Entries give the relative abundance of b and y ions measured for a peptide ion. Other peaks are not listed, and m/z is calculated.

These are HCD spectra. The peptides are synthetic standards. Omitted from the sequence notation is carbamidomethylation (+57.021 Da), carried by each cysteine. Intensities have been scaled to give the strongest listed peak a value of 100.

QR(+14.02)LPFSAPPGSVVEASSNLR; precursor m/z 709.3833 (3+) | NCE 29
175.119 3 y1
288.203 1 y2
402.246 1 y3
407.732 6 b7++
412.267 3 b3
438.233 4 y8++
456.259 8 b8++
489.278 5 y4
576.310 14 y5
576.812 7 b11++
608.320 8 y12++
626.346 8 b12++
647.347 22 y6
656.388 4 b5
656.846 100 y13++
675.880 3 b13++
692.365 1 y14++
740.401 3 b14++
743.420 6 b6
776.390 30 y7
814.457 83 b7
875.458 33 y8
911.510 1 b8
914.484 1 y18++
974.527 8 y9
1061.559 2 y10
1065.584 1 b10
1118.580 4 y11
1152.616 3 b11
1215.633 18 y12
1251.684 5 b12
1312.686 4 y13

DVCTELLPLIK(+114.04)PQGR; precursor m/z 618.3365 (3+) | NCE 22
215.103 34 b2
229.130 4 y4++
350.198 10 y5++
375.133 22 b3
406.741 9 y6++
457.252 44 y4
463.283 2 y7++
476.181 3 b4
511.809 74 y8++
568.351 17 y9++
605.224 6 b5
624.893 14 y10++
689.414 17 y11++
698.879 2 b11++
699.390 20 y5
718.308 12 b6
739.938 50 y12++
811.435 6 b13++
812.474 9 y6
819.953 100 y13++
831.392 13 b7
925.558 2 y7
928.444 1 b8
1022.611 42 y8
1041.529 2 b9
1135.695 3 y9
1154.613 2 b10

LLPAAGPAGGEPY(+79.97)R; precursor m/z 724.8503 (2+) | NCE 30
175.119 2 y1
227.175 3 b2
463.692 7 y8++
466.302 2 b5
492.203 5 y9++
515.201 8 y3
523.324 1 b6
527.721 5 y10++
563.240 1 y11++
611.766 100 y12++
668.308 5 y13++
701.265 6 y5
758.287 11 y6
829.324 4 y7
926.377 23 y8
983.398 26 y9
1054.435 18 y10
1125.472 6 y11
1222.525 14 y12

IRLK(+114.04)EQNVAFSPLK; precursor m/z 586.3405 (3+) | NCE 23
147.113 3 y1
270.192 3 b2
313.211 2 b4++
357.250 6 y3
377.732 3 b5++
381.231 2 y7++
383.277 1 b3
438.253 1 y8++
441.761 12 b6++
444.282 7 y4
498.783 21 b7++
502.282 3 y9++
548.317 81 b8++
566.803 2 y10++
583.836 18 b9++
591.350 26 y5
625.414 4 b4
657.370 3 b10++
662.387 100 y6
700.886 3 b11++
744.414 2 y12++
754.457 5 b5
761.456 19 y7
805.954 3 b13++
875.499 13 y8
882.516 5 b6
996.559 3 b7
1003.557 2 y9
1132.600 1 y10

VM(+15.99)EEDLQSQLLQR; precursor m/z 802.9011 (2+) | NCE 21
175.119 39 y1
247.111 60 b2
303.178 62 y2
376.154 24 b3
416.262 61 y3
505.196 28 b4
529.346 47 y4
620.223 26 b5
657.404 25 y5
679.849 9 y11++
733.307 37 b6
744.436 100 y6
753.367 32 y12++
861.366 41 b7
872.495 70 y7
948.398 10 b8
985.579 26 y8
1076.456 14 b9
1100.606 32 y9
1189.541 21 b10
1229.648 21 y10
1302.625 16 b11
1358.691 63 y11
1430.683 12 b12

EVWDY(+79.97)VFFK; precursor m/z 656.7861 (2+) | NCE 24
147.113 6 y1
229.118 19 b2
294.181 7 y2
415.198 1 b3
441.250 8 y3
540.318 6 y4
542.731 100 y7++
592.265 3 y8++
783.348 14 y5
898.375 38 y6
1084.454 53 y7

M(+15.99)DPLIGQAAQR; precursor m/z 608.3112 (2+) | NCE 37
175.119 12 y1
263.070 24 b2
303.178 3 y2
360.122 18 b3
374.215 6 y3
445.252 5 y4
473.206 10 b4
477.280 5 y9++
573.310 8 y5
586.291 2 b5
630.332 100 y6
743.416 61 y7
856.500 19 y8
953.553 46 y9
1068.580 2 y10

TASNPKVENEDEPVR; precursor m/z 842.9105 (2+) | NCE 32
173.092 32 b2
175.119 14 y1
260.124 9 b3
371.240 38 y3
374.167 10 b4
471.220 3 b5
500.283 61 y4
599.315 5 b6
607.804 15 y10++
615.310 13 y5
656.331 100 y11++
698.383 16 b7
706.320 1 b13++
713.352 15 y12++
744.352 9 y6
756.868 30 y13++
792.387 9 y14++
827.426 8 b8
858.395 30 y7
987.438 59 y8
1070.511 3 b10
1086.506 69 y9
1185.538 12 b11
1214.601 16 y10
1311.654 63 y11
1314.581 7 b12
1425.697 2 y12
1512.729 5 y13

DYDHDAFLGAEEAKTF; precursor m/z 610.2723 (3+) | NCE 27
166.086 33 y1
267.134 20 y2
279.098 1 b2
362.679 8 y6++
395.229 23 y3
398.198 6 y7++
426.709 5 y8++
432.662 5 b7++
466.266 34 y4
483.251 7 y9++
489.204 10 b8++
517.714 22 b9++
531.183 4 b4
553.233 8 b10++
595.309 50 y5
617.754 2 b11++
646.210 8 b5
682.276 1 b12++
717.247 33 b6
724.351 42 y6
795.388 15 y7
832.365 9 b15++
852.410 50 y8
864.316 100 b7
965.494 3 y9
977.400 30 b8
1034.421 35 b9
1105.458 14 b10
1234.501 4 b11